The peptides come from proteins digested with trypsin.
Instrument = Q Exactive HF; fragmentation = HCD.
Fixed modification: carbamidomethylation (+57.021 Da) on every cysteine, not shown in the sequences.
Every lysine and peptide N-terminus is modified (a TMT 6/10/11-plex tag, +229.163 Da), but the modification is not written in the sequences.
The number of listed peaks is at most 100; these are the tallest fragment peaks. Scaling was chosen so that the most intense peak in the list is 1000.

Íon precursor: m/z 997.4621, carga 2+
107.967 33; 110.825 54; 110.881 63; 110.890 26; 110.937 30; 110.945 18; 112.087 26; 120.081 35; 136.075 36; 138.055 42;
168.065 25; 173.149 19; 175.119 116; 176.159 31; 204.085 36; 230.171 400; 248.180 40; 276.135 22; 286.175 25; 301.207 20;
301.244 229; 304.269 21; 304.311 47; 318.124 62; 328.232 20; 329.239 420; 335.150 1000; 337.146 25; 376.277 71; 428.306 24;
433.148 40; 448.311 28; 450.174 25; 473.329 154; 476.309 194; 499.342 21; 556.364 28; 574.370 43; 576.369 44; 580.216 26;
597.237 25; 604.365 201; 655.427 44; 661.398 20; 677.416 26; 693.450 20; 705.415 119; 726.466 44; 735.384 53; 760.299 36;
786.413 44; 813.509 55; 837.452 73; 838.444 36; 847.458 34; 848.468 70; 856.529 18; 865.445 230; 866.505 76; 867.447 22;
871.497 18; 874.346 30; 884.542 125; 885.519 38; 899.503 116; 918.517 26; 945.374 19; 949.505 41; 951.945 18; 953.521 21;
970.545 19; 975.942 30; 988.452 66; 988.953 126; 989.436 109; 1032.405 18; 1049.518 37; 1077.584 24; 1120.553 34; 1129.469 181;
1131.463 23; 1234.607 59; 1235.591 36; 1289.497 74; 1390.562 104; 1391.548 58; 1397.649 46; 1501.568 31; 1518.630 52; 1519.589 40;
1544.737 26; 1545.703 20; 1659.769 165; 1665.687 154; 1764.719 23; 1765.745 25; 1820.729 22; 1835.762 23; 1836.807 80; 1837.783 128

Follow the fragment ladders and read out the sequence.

The precursor ion (m/z 997.4621, charge 2+) has a neutral mass of 1992.910 Da.

Stepping through the y ions from the C-terminus, beginning from water plus a proton (19.018):
y1 175.119: +156.101 = R
y2 335.150: +160.031 = C(+57.02)
y3 450.174: +115.024 = D
y4 597.237: +147.063 = F
y5 760.299: +163.062 = Y
y6 874.346: +114.047 = N
y7 945.374: +71.028 = A
y8 1032.405: +87.031 = S
y9 1129.469: +97.064 = P
y10 1289.497: +160.028 = C(+57.02)
y11 1390.562: +101.065 = T
y12 1518.630: +128.068 = Q
y13 1665.687: +147.057 = F
End of the y ladder to MH+: 328.23 = V with the terminal +229.16

For the b series, read from the N-terminus and start from a proton (1.007):
b1 329.239: +328.232 = V with the terminal +229.16
b2 476.309: +147.070 = F
b3 604.365: +128.056 = Q
b4 705.415: +101.050 = T
b5 865.445: +160.030 = C(+57.02)
b7 1049.518: +184.073 = a gap that fits P + S (order open)
b8 1120.553: +71.035 = A
b9 1234.607: +114.054 = N
b11 1544.737: +310.130 = a gap that fits F + Y (order open)
b12 1659.769: +115.032 = D
MH+ minus water minus the last b ion: 316.14 = a gap that fits C(+57.02) + R (order open)

The peptide matched here is VFQTCPSANYFDCR; its mass is calculated as 1992.903 Da.

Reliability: confident, 99%
Identified fragments:
335.15,y2
329.24,b1
230.17,cleaved tag
865.45,b5
301.24,a1
604.37,b3
476.31,b2
1129.47,y9
1659.77,b12
1665.69,y13
988.95,precursor-NH3++
705.42,b4
175.12,y1
1390.56,y11
1289.50,y10
837.45,a5
988.45,precursor-H2O++
318.12,y2-NH3
1234.61,b9
1518.63,y12
1397.65,b10
576.37,a3
433.15,y3-NH3
1049.52,b7
136.08,Imm-Y
760.30,y5
120.08,Imm-F
1120.55,b8
1501.57,y12-NH3
874.35,y6
448.31,a2
1544.74,b11
580.22,y4-NH3
112.09,Imm-R-NH3
677.42,a4
450.17,y3
597.24,y4
276.14,internal FQ
945.37,y7
1032.41,y8